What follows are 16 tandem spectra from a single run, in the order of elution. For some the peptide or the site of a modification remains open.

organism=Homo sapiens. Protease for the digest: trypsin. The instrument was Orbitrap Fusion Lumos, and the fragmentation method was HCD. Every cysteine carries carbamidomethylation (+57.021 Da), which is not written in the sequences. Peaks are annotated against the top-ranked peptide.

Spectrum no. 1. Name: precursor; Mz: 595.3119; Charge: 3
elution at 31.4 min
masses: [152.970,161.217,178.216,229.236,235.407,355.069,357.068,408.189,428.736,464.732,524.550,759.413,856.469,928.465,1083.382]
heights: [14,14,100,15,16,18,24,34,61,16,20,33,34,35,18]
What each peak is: [(759.413, "y6"), (856.469, "y7 +P"), (428.736, "y7++"), (408.189, "b7++"), (928.465, "b8 +L"), (464.732, "b8++")]
First choice: KGEPHHELPPGSTK(gg)R
Certainty: 60%

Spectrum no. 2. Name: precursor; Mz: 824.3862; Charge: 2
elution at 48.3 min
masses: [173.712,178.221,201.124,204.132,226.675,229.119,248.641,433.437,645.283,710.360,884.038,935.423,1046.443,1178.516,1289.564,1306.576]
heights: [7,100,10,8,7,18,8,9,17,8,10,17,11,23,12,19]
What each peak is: [(204.132, "y2 +GK"), (935.423, "y7"), (1178.516, "y9 +DQ"), (1306.576, "y10 +Q"), (229.119, "b2 +DL"), (1046.443, "y8-NH3"), (1289.564, "y10-NH3"), (645.283, "y10-NH3++"), (201.124, "a2")]
First choice: DLIQDQNMDEK(gg)GK
Certainty: 90%
Intensity explained: 48%; Order taken from the database: D1-L2, D5-Q6, N7-K11, G12-K13

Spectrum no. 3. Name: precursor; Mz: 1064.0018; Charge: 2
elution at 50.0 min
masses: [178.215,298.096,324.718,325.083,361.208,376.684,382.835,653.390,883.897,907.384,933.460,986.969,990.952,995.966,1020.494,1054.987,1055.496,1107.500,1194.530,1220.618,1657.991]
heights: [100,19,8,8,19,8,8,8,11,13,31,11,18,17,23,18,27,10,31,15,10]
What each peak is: [(361.208, "y3 +VDK"), (933.460, "y8"), (1020.494, "y9 +S"), (1220.618, "y11 +SL"), (298.096, "b2 +HC"), (907.384, "b6"), (1107.500, "b8 +SL"), (1194.530, "b9 +S"), (883.897, "b14++"), (990.952, "b16++ +VD"), (1054.987, "parent-H2O++"), (1055.496, "parent-NH3++")]
First choice: HCEHTK(gg)SLSPFNDVVDK
Certainty: 90%
Intensity explained: 57%; Order taken from the database: H1-C2, E3-K6, S7-L8, P10-V14, V15-D16

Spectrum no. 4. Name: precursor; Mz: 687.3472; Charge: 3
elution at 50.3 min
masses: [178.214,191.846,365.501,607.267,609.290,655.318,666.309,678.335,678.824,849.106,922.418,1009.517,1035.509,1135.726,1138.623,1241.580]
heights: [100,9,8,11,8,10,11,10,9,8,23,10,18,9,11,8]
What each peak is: [(607.267, "y5"), (922.418, "y8 +SDL"), (1035.509, "y9 +L"), (1138.623, "b9")]
First choice: KINPENSK(gg)LSDLDSETR
Certainty: 40%
Other candidates: K(gg)INPENSKLSDLDSETR (20%)
The doubt is over which residue is modified.

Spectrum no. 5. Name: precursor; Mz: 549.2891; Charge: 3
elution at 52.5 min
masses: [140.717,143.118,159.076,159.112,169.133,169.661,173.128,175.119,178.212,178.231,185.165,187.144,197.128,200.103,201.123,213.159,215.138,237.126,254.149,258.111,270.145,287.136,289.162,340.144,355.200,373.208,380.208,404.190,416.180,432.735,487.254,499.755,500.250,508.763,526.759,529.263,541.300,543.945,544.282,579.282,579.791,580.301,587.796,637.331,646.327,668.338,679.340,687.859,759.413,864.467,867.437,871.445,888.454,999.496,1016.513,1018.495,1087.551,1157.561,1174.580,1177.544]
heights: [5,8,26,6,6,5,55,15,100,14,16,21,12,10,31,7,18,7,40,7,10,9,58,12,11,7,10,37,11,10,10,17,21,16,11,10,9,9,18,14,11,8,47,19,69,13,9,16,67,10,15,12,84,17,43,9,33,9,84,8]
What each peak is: [(175.119, "y1 +R"), (289.162, "y2 +N"), (404.190, "y3 +D"), (646.327, "y4 +K(gg)"), (759.413, "y5 +L"), (380.208, "y5++"), (888.454, "y6 +E"), (1016.513, "y7 +Q"), (508.763, "y7++"), (1087.551, "y8 +A"), (544.282, "y8++"), (1174.580, "y9 +S"), (587.796, "y9++"), (637.331, "y10++ +V"), (687.859, "y11++ +T"), (159.076, "b2 +GT"), (373.208, "b4 +IT"), (999.496, "y7-NH3"), (499.755, "y7-H2O++"), (500.250, "y7-NH3++"), (1157.561, "y9-NH3"), (579.282, "y9-NH3++"), (254.149, "b3-H2O"), (355.200, "b4-H2O"), (541.300, "b6-H2O"), (173.128, "int(TV-CO)"), (187.144, "int(TI-CO)"), (197.128, "int(TI-H2O)"), (200.103, "int(AQ)"), (201.123, "int(TV)"), (215.138, "int(TI)"), (287.136, "int(SAQ)"), (416.180, "int(SAQE)")]
First choice: GTITVSAQELK(gg)DNR
Certainty: 99%
Intensity explained: 73%; Order taken from the database: G1-T2

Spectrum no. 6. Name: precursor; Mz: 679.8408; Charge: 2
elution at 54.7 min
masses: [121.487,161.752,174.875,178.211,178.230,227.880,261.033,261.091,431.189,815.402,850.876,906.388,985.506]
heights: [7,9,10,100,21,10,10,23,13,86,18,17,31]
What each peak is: [(815.402, "y6"), (985.506, "y8 +GL"), (261.091, "b2 +ME"), (431.189, "b4 +IG")]
First choice: MEIGLPDEK(gg)GR
Certainty: 90%
Intensity explained: 43%; Order taken from the database: M1-E2, P6-R11

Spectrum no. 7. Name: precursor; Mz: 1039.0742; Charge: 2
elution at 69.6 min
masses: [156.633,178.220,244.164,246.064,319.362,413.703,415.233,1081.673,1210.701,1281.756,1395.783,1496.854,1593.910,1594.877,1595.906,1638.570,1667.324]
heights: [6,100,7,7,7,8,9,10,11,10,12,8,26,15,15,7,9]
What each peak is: [(244.164, "y2 +PK"), (415.233, "y4 +GN"), (1081.673, "y9"), (1210.701, "y10 +E"), (1281.756, "y11 +A"), (1395.783, "y12 +N"), (1496.854, "y13 +T"), (1593.910, "y14 +P")]
First choice: ALGQNPTNAEVLK(gg)VLGNPK
Certainty: 90%
Intensity explained: 35%; Order taken from the database: A1-N5, V11-L15, G16-N17, P18-K19

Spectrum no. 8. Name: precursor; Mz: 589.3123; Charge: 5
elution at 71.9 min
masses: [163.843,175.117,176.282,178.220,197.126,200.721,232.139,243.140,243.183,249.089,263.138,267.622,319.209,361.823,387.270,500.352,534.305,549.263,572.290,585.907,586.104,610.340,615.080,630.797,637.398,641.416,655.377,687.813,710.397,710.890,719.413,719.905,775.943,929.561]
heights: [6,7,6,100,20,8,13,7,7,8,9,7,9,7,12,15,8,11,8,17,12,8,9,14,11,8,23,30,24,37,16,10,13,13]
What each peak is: [(175.117, "y1 +R"), (387.270, "y3 +VL"), (500.352, "y4 +L"), (637.398, "y5 +H"), (319.209, "y5++"), (534.305, "y9++"), (655.377, "y10++ +K(gg)"), (719.413, "y11++ +Q"), (775.943, "y12++ +I"), (710.397, "y11-H2O++"), (710.890, "y11-NH3++"), (549.263, "b10-H2O++"), (630.797, "b11-H2O++"), (687.813, "b12-H2O++"), (585.907, "parent-NH3^5"), (586.104, "parent-NH3^5 M+1")]
First choice: QLEDGRTLSDYNIQK(gg)ESTLHLVLR
Certainty: 90%
Intensity explained: 51%; Order taken from the database: Q1-N12, E16-L19, V22-L23

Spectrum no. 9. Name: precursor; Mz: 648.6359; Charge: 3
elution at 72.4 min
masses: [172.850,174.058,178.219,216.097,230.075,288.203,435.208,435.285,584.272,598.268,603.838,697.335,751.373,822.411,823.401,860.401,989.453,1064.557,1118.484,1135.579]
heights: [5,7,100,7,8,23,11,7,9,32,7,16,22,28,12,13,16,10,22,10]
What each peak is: [(288.203, "y2 +LR"), (751.373, "y7"), (822.411, "y8 +A"), (1064.557, "y9 +K(gg)"), (1135.579, "y10 +A"), (174.058, "b1 +(ac)-M"), (216.097, "int(SGA)")]
First choice: (ac)-MESGAYGAAK(gg)AGGSFDLR
Certainty: 90%
Intensity explained: 29%; Order taken from the database: E2-A8, G12-D16, L17-R18

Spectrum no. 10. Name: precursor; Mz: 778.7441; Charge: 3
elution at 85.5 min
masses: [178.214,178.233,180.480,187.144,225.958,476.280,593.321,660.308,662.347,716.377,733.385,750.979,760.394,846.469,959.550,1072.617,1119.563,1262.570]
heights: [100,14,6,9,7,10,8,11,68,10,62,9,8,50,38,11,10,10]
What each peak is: [(476.280, "y4"), (662.347, "y6 +GE"), (733.385, "y7 +A"), (846.469, "y8 +L"), (959.550, "y9 +L"), (1072.617, "y10 +I"), (660.308, "b6"), (1262.570, "b11")]
First choice: VACETVAK(gg)TGMILLAGEITSR
Certainty: 90%
Intensity explained: 59%; Order taken from the database: V1-V6, A7-M11, G16-E17, I18-R21

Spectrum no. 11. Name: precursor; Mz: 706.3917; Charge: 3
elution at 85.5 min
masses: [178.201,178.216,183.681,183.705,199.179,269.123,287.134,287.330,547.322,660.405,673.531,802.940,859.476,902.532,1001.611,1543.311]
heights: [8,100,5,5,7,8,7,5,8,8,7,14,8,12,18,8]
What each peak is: [(547.322, "y4"), (660.405, "y5 +L"), (1001.611, "y7 +VK(gg)"), (802.940, "y14++"), (859.476, "y15++ +L"), (287.134, "b3 +GTQ"), (269.123, "b3-H2O")]
First choice: GTQLLSSGSDGLVK(gg)LWTIK
Certainty: 90%
Intensity explained: 31%; Order taken from the database: G1-Q3, S6-L12, V13-K14, W16-K19

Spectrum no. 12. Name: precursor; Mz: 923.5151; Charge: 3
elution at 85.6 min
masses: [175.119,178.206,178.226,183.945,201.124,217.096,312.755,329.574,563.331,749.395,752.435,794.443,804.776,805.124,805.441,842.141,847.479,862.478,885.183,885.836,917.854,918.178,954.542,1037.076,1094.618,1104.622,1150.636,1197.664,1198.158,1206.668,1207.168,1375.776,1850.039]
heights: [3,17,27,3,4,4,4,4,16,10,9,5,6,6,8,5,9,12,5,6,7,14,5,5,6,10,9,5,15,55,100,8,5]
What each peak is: [(175.119, "y1 +R"), (563.331, "y5"), (749.395, "y7 +AD"), (862.478, "y8 +L"), (1104.622, "y9 +K(gg)"), (1375.776, "y12 +GTI"), (752.435, "y13++ +K"), (1206.668, "y21++"), (804.776, "y21+++"), (847.479, "y22+++ +K"), (1150.636, "b10"), (1197.664, "y21-H2O++"), (1198.158, "y21-NH3++"), (201.124, "a2"), (1207.168, "y21++ M+1")]
First choice: DLKPQNLLIDDKGTIK(gg)LADFGLAR
Certainty: 90%
Intensity explained: 67%; Order taken from the database: D1-L2, P4-D10, G13-I15, A18-D19, F20-A23

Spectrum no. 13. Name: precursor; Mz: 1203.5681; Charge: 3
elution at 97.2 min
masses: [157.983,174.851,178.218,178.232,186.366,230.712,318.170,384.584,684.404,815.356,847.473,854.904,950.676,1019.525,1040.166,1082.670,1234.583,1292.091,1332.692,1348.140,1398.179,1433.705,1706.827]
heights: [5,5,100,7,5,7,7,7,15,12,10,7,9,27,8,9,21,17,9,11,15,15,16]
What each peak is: [(684.404, "y6"), (847.473, "y7 +Y"), (1019.525, "y9 +GD"), (1332.692, "y11 +AK(gg)"), (1706.827, "y15"), (1348.140, "y24++"), (815.356, "b9")]
First choice: AEGSDVANAVLDGADCIMLSGETAK(gg)GDYPLEAVR
Certainty: 60%

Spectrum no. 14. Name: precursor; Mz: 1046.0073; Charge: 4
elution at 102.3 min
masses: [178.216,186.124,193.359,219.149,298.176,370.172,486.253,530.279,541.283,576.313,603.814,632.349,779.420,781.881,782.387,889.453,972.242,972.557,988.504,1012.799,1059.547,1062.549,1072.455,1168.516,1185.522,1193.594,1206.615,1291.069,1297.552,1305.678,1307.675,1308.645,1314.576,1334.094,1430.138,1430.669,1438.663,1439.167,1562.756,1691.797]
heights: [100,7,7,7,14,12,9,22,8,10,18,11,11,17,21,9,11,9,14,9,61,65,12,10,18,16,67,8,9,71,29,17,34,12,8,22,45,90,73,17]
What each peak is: [(632.349, "y4"), (779.420, "y5 +F"), (1062.549, "y7 +PW"), (1193.594, "y8 +M"), (1562.756, "y12"), (781.881, "y12++"), (1691.797, "y13 +E"), (1168.516, "y19++"), (1438.663, "y24++"), (576.313, "b5"), (889.453, "b8 +PDT"), (988.504, "b9 +V"), (1059.547, "b10 +A"), (530.279, "b10++"), (1206.615, "b11 +F"), (603.814, "b11++"), (1305.678, "b12 +V"), (1430.138, "y24-NH3++"), (298.176, "int(PIS)"), (370.172, "int(PSAN)"), (782.387, "y12++ M+1"), (1439.167, "y24++ M+1")]
First choice: KIGYNPDTVAFVPISGWNGDNMLEPSANMPWFK(gg)GWK
Certainty: 90%
Intensity explained: 68%; Order taken from the database: K1-N5, P6-T8, P13-W17, N18-L23, P25-N28, P30-W31, K33-K36

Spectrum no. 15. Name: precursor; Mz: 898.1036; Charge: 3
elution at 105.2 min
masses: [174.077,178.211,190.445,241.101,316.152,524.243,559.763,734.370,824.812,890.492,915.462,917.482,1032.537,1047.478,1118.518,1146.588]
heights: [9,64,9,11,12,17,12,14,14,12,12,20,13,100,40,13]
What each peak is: [(1047.478, "y9"), (524.243, "y9++"), (1118.518, "y10 +A"), (559.763, "y10++"), (917.482, "b7"), (241.101, "b2-H2O"), (316.152, "int(DLS)")]
First choice: (pyro)-QFAK(gg)FVVDLSDQVAPTDIEEGMR
Certainty: 60%

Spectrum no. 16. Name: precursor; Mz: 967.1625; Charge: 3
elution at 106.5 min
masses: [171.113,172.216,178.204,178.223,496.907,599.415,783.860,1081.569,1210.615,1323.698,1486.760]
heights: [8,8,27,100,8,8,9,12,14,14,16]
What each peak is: [(1081.569, "y7"), (1210.615, "y8 +E"), (1323.698, "y9 +L"), (1486.760, "y10 +Y"), (171.113, "b2 +AV")]
First choice: AVVGEEALTSDDLLYLEFLQK(gg)FER
Certainty: 60%